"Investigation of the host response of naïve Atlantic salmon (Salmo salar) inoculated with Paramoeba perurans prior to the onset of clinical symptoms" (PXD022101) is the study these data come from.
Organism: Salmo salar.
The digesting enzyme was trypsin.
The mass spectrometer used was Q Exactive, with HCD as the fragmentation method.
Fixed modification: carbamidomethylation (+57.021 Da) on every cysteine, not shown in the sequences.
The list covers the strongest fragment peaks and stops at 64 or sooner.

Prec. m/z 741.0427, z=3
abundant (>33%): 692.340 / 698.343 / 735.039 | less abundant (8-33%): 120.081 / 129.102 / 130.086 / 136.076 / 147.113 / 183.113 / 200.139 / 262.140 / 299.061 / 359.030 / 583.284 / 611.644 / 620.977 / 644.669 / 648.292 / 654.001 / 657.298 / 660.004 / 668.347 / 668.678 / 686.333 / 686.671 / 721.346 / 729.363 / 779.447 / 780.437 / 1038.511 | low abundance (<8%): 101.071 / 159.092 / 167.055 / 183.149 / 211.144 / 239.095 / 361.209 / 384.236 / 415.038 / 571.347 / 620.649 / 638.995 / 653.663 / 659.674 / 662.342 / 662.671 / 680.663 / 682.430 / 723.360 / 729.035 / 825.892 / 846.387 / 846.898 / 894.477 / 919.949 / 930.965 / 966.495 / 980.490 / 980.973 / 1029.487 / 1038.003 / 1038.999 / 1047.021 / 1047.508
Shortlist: no reliable match